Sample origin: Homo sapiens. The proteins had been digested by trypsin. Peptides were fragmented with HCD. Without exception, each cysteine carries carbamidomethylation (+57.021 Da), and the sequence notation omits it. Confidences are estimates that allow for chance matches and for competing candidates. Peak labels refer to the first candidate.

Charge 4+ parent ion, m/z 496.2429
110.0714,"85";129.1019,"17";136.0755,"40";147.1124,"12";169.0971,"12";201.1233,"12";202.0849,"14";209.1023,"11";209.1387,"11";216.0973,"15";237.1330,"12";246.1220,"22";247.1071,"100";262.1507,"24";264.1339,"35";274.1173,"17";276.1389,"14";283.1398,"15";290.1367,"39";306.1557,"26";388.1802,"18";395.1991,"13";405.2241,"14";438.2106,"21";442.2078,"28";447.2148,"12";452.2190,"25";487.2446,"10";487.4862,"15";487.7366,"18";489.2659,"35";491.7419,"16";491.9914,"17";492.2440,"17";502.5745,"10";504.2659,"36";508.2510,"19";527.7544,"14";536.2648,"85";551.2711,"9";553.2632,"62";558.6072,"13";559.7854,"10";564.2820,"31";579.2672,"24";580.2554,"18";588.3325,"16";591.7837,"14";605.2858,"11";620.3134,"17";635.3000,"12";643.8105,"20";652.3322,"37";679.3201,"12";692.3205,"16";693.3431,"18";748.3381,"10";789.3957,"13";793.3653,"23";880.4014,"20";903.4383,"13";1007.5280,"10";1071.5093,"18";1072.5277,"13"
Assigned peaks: y1 +K at 147.1124 | y4 +SM(+15.99)A at 452.2190 | y5 +T at 553.2632 | y6 +V at 652.3322 | y7 +H at 789.3957 | y7(2+) at 395.1991 | y8 +N at 903.4383 | y9(2+) +A at 487.7366 | y10(2+) +P at 536.2648 | y12(2+) +SQ at 643.8105 | y13(2+) +V at 693.3431 | y14(3+) +H at 508.2510 | y16(3+) +PA at 564.2820 | y1-H2O at 129.1019 | y2-NH3 at 201.1233 | y5-CH4SO at 489.2659 | y6-CH4SO at 588.3325 | y6-NH3 at 635.3000 | y10-CH4SO at 1007.5280 | y10-CH4SO(2+) at 504.2659 | y10-NH3(2+) at 527.7544 | y11-NH3(2+) at 591.7837 | b2-H2O at 274.1173 | b4-H2O at 442.2078 | b5-H2O at 579.2672 | b5-NH3 at 580.2554 | b5-H2O(2+) at 290.1367 | b6-NH3 at 679.3201 | b8-H2O(2+) at 447.2148 | a2 at 264.1339 | prec-H2O(4+) at 491.7419 | prec-NH3(4+) at 491.9914 | internal PA at 169.0971 | internal AH at 209.1023 | internal HV-CO at 209.1387 | internal SQ at 216.0973 | internal HV at 237.1330 | internal PAN at 283.1398 | internal PAH at 306.1557 | internal PAHV at 405.2241 | internal PAHVSQ at 620.3134 | immonium H at 110.0714 | immonium Y at 136.0755 | prec-NH3(4+) M+1 at 492.2440
Candidates:
  QYPAHVSQPANHVTSM(+15.99)AK (prob. 99%)
Modifications: oxidation on M16
Elemental formula: C85H132N26O27S
Mass error: -2.6 ppm
Bonds covered: 12 of 17
Taxon: Homo sapiens
Neutral mass: 1980.942 Da
Order not fixed by the main ion series: Q1-Y2, P3-A4, S7-Q8, S15-A17